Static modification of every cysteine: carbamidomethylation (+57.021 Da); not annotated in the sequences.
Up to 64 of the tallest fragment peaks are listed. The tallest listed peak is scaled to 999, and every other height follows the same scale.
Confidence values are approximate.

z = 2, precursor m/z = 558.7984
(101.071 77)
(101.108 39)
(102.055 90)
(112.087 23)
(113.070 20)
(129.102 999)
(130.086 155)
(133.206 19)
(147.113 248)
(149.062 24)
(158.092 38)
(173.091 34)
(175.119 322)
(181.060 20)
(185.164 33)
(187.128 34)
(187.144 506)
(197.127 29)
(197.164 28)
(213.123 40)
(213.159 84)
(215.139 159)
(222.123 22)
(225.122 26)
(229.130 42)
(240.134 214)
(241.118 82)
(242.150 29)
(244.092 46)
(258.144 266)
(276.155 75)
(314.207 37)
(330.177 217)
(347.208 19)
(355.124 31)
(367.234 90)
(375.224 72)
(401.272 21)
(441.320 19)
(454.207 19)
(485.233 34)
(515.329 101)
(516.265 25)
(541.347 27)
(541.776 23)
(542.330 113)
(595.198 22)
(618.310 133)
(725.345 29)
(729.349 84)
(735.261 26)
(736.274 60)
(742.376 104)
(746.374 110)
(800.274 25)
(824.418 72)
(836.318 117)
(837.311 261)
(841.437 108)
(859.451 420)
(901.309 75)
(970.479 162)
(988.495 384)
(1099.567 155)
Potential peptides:
* KELQNEVEK, 99%
Chemical formula: C47H81N13O18
Calculated mass: 1115.5823 Da
Intensity explained: 55%
Bonds covered: 7 of 8
Neutral mass: 1115.582 Da
Cleavage: one end was not made by the enzyme
Order not shown by the fragments: N5-E6
Fragment annotation: immonium Q 101.071, a1 101.108, immonium E 102.055, y1-18 129.102, y1-17 130.086, y1 147.113, b2-18 240.134, b2-17 241.118, b2 258.144, y2 276.155, y3 375.224, internal ELQN 485.233, y5 618.310, b6-17 725.345, b6 742.376, y6 746.374, b7-17 824.418, b7 841.437, y7 859.451, b8 970.479, y8 988.495

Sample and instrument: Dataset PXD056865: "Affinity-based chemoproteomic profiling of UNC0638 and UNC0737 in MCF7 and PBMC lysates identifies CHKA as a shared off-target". The sample under study is from Homo sapiens. Conditions of this sample: strain: peripheral blood mononuclear cells; material: whole cell lysate; extract: affinity pull-down on immobilised UNC0965 (biotinylated UNC0638). The digestion used trypsin. Mass spectrometer: Q Exactive. Fragments with a clear isotope pattern were recalculated as singly charged ions.